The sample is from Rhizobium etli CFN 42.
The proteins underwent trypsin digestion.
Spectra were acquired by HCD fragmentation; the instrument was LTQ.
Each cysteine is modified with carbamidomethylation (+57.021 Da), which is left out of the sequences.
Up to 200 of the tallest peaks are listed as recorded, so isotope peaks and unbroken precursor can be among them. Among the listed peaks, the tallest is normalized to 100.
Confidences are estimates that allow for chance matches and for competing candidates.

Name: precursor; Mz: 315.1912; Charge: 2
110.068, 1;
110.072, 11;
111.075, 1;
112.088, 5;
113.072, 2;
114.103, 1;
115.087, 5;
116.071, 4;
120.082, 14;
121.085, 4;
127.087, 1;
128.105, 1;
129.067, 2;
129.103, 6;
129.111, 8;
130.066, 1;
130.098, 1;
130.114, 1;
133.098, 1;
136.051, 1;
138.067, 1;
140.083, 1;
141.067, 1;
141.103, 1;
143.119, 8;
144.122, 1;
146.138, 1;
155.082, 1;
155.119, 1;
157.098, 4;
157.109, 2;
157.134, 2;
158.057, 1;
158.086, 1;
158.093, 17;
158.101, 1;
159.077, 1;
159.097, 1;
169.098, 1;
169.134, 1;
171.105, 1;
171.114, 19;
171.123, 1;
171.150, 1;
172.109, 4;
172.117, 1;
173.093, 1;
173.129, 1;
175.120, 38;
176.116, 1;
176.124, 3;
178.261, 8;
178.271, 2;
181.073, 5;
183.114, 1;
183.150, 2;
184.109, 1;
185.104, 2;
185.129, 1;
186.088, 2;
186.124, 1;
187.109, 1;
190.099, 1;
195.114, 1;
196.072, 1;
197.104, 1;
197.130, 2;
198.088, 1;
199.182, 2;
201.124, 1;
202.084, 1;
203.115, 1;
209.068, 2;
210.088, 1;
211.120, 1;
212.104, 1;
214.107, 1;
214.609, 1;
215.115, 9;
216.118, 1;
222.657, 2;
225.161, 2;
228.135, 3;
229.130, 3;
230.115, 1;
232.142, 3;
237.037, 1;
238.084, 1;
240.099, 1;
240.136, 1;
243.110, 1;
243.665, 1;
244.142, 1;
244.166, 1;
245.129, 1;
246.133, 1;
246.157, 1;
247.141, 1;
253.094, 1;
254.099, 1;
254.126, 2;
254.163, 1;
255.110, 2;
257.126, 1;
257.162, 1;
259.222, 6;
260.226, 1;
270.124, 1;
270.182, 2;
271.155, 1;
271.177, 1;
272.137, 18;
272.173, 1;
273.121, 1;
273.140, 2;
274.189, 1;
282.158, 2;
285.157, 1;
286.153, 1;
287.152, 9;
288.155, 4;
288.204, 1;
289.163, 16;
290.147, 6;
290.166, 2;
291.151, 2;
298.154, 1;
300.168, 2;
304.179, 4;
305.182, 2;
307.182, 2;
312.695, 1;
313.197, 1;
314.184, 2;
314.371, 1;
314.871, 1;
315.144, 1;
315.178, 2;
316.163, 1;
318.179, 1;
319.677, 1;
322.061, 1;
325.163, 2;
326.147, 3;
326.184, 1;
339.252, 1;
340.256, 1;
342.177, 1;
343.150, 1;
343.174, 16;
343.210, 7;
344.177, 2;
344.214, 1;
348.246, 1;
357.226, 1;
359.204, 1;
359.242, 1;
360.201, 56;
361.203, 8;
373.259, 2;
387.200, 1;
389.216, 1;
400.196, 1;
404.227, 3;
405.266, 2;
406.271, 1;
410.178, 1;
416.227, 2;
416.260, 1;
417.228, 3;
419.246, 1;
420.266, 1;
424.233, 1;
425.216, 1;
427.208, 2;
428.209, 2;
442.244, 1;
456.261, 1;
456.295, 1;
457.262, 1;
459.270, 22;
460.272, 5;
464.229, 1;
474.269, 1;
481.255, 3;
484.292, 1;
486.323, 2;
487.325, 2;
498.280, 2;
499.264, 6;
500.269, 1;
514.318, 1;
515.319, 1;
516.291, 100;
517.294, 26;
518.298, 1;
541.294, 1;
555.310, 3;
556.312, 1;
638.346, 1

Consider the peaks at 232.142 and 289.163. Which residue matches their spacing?
A gap of 57.021 fits glycine (G), residue mass 57.021.

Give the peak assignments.
112.088 → imm. R-NH3
129.067 → internal AG
129.103 → internal GV-CO
143.119 → a2
144.122 → a2+i
157.098 → internal GV
157.109 → y1-H2O
158.093 → y1-NH3
159.097 → y1-NH3+i
171.114 → b2
175.120 → y1
176.124 → y1+i
186.088 → internal AGG
215.115 → y2-NH3
216.118 → y2-NH3+i
228.135 → internal GVA
232.142 → y2
270.182 → b3
271.155 → y3-H2O
272.137 → y3-NH3
273.140 → y3-NH3+i
285.157 → internal GVAG
289.163 → y3
290.166 → y3+i
343.174 → y4-NH3
344.177 → y4-NH3+i
360.201 → y4
361.203 → y4+i
442.244 → y5-NH3
459.270 → y5
460.272 → y5+i
499.264 → y6-NH3
500.269 → y6-NH3+i
516.291 → y6
517.294 → y6+i
518.298 → y6+2i

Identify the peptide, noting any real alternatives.
  IGVAGGR 99%

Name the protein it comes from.
tetrahydrofolate synthase (folC, Q2KE79), residues 76 to 82.